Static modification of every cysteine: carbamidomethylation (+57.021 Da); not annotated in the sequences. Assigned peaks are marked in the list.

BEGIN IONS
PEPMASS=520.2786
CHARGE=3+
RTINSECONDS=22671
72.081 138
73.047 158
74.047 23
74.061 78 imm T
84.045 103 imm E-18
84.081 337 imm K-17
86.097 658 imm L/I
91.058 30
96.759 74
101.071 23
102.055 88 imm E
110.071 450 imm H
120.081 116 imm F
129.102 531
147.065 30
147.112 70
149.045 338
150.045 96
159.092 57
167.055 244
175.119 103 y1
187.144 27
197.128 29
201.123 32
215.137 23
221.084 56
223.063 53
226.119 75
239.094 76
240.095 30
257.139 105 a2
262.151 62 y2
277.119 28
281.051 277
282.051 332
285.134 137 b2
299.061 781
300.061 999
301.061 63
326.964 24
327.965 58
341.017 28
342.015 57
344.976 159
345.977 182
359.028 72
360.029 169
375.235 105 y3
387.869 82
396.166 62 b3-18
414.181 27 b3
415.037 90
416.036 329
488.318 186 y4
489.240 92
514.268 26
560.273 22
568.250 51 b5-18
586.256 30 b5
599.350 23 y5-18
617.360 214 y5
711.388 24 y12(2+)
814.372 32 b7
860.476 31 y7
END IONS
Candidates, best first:
1. HFEATLDKELISR	very high, 99%
PTMs: none
Formula: C69H111N19O22
Mass error: -0.7 ppm
Share of listed intensity explained: 33%
Bond coverage: 11 of 12
From protein: Uncharacterized protein (TRIADDRAFT_54855, B3RT66)
Residues: 224-236
Precursor neutral mass: 1557.814 Da
Order taken from the database: A4-T5

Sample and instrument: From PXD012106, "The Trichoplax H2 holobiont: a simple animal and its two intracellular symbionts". Sample origin: Trichoplax sp. H2. The sample was digested using trypsin. Note that the data were acquired on Q Exactive with HCD fragmentation.